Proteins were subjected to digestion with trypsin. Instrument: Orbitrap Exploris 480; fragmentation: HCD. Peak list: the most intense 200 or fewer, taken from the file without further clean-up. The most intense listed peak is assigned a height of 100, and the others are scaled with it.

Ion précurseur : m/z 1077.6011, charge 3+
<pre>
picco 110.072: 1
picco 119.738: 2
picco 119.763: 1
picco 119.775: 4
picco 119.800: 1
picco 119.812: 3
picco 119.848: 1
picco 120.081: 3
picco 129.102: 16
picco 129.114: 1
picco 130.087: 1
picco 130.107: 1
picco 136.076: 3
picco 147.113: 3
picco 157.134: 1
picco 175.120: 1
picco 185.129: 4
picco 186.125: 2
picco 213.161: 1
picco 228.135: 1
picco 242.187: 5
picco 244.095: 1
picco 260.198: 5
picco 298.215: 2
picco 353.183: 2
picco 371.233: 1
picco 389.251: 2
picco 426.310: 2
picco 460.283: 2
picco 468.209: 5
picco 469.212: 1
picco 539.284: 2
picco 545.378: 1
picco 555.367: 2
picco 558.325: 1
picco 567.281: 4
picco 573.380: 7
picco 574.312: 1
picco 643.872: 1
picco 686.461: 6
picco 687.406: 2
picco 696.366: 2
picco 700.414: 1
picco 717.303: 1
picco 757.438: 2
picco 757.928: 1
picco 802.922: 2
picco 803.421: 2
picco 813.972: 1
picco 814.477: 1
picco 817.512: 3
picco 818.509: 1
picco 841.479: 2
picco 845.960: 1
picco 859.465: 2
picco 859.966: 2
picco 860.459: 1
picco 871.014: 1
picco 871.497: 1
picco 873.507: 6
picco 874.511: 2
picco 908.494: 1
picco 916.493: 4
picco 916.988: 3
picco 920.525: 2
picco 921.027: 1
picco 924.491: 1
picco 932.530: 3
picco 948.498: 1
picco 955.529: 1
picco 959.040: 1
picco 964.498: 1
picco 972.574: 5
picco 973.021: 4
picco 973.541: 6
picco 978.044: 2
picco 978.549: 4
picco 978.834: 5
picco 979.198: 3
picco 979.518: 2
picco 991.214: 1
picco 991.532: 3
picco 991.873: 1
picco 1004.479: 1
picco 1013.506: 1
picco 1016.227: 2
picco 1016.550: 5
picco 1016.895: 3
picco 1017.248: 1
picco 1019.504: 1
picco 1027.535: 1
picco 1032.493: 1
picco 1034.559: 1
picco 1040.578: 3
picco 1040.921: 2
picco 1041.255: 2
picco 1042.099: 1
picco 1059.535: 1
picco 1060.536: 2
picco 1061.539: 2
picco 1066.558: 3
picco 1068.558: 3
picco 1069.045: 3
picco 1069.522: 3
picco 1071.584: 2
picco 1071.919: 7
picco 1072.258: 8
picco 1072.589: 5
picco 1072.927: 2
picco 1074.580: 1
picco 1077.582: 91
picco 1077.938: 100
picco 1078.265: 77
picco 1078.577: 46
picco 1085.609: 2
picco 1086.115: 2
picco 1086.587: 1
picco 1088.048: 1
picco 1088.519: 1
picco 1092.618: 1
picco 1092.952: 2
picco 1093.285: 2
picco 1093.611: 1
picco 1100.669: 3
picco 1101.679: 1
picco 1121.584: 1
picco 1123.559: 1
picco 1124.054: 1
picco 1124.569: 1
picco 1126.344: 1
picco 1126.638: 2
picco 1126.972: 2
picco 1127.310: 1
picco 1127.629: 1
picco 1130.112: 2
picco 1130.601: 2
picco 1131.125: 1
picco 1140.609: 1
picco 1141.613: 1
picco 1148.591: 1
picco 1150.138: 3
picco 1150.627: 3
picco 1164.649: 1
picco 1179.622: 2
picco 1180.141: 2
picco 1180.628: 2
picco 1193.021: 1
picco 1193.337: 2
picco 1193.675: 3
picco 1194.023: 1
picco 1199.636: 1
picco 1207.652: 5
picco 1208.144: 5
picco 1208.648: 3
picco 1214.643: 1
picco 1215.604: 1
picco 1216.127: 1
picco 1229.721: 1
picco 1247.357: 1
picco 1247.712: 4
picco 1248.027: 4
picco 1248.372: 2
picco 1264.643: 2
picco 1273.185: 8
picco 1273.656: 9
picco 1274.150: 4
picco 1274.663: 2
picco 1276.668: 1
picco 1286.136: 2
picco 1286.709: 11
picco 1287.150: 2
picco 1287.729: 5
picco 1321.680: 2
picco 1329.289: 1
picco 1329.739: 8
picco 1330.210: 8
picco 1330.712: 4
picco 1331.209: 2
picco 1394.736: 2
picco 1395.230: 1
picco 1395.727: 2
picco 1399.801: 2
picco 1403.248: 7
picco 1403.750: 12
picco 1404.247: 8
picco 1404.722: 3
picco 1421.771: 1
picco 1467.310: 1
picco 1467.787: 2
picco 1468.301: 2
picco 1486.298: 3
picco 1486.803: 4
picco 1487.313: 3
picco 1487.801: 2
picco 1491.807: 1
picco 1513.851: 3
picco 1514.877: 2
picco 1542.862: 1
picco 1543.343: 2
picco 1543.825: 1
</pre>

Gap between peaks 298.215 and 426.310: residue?
The gap is 128.095, which matches lysine (K), residue mass 128.095.

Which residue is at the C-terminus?
The residue is lysine (K).

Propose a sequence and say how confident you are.
IALKFLMDESKDVNINIGEKVSVLNAEIK [near certain, 99%]

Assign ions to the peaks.
imm. F 120.081, y1-H2O+ 129.102, y1-NH3+ 130.087, y1-H2O+ isotope 130.107, y1+ 147.113, a2+ 157.134, b2+ 185.129, int(VL) 213.161, int(NI) 228.135, y2-H2O+ 242.187, y2+ 260.198, b3+ 298.215, y3-H2O+ 371.233, b4+ 426.310, y4+ 460.283, a5+ 545.378, b5-H2O+ 555.367, b5+ 573.380, y5+ 574.312, y12++ 643.872, b6+ 686.461, y6+ 687.406, b12++ 696.366, y13++ 700.414, y14++ 757.438, b14++ 802.922, b14++ isotope 803.421, y15++ 813.972, y15++ isotope 814.477, b7+ 817.512, b7+ isotope 818.509, b15++ 859.465, b15++ isotope 859.966, y16++ 871.014, y8+ 873.507, y8+ isotope 874.511, b16++ 916.493, b16++ isotope 916.988, y17++ 920.525, y17++ isotope 921.027, b8+ 932.530, y9-NH3+ 955.529, b17-NH3++ 964.498, y9+ 972.574, b17++ 973.021, y18++ 978.044, y18++ isotope 978.549, y27+++ 1016.227, y19++ 1042.099, prec-H2O+++ 1071.584, prec-NH3+++ 1071.919, prec-NH3+++ isotope 1072.258, prec-NH3+++ 2nd isotope 1072.589, prec-NH3+++ 3rd isotope 1072.927, y20++ 1085.609, y20++ isotope 1086.115, y10+ 1100.669, y10+ isotope 1101.679, b20-NH3++ 1121.584, b20++ 1130.112, y21-NH3++ 1141.613, b10+ 1148.591, y21++ 1150.138, b21++ 1179.622, y22++ 1207.652, y22++ isotope 1208.144, y22++ 2nd isotope 1208.648, b22-NH3++ 1214.643, y11+ 1229.721, y23-NH3++ 1264.643, y23++ 1273.185, y12+ 1286.709, y25-NH3++ 1394.736, y25-NH3++ isotope 1395.230, y25-NH3++ 2nd isotope 1395.727, y13+ 1399.801, y25++ 1403.248, y25++ isotope 1403.750, y25++ 2nd isotope 1404.247, b26++ 1421.771, y26++ 1467.310, b27++ 1486.298, b27++ isotope 1486.803, b27++ 2nd isotope 1487.313, y14+ 1513.851, b28++ 1542.862